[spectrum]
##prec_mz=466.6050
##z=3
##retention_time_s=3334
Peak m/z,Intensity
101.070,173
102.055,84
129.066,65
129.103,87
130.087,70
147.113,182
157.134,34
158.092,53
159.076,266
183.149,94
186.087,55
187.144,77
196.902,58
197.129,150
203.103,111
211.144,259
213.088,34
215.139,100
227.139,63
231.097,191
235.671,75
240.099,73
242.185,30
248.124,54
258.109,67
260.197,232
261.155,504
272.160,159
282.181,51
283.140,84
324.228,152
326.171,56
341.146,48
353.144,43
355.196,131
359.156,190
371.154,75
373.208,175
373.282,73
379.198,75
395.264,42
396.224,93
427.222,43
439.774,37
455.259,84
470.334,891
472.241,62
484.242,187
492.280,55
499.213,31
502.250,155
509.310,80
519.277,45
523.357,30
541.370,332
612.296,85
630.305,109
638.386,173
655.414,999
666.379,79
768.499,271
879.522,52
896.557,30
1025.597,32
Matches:
- SAITEQINAPLLK [99%]
Modified residues: none
Elemental formula: C62H108N16O20
Monoisotopic mass: 1396.7926 Da
Share of listed intensity explained: 82%
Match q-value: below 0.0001
Protein match: Uncharacterized protein (SMACR_04869, A0A8S9A0G9)
Protein positions: 461-473
Observed mass: 1396.793 Da
Order not fixed by the main ion series: S1-A2
Fragment assignments:
  147.113 y1
  260.197 y2
  373.282 y3
  187.144 y3 2+
  470.334 y4
  235.671 y4 2+
  541.370 y5
  655.414 y6
  768.499 y7
  896.557 y8
  1025.597 y9
  159.076 b2
  272.160 b3
  373.208 b4
  502.250 b5
  630.305 b6
  129.103 y1-H2O
  130.087 y1-NH3
  242.185 y2-H2O
  638.386 y6-NH3
  879.522 y8-NH3
  355.196 b4-H2O
  484.242 b5-H2O
  612.296 b6-H2O
  158.092 int(NA-CO)
  183.149 int(PL-CO)
  186.087 int(NA)
  197.129 int(IT-H2O)
  203.103 int(TE-CO)
  211.144 int(PL)
  213.088 int(TE-H2O)
  215.139 int(IT)
  231.097 int(TE)
  240.099 int(EQ-H2O)
  258.109 int(EQ)
  282.181 int(APL)
  283.140 int(NAP)
  324.228 int(PLL)
  341.146 int(TEQ-H2O)
  359.156 int(TEQ)
  395.264 int(APLL)
  396.224 int(INAP)
  472.241 int(ITEQ)
  101.070 Imm-Q
  102.055 Imm-E

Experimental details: Sample: Sordaria macrospora. Conditions of this sample: strain: R19027 (wild type); genotype: wild type; genome: PRJNA391581; material: mycelium; time: 7 days; medium: BMM liquid medium; method: trypsin digestion, pH 8. Digestion enzyme: trypsin.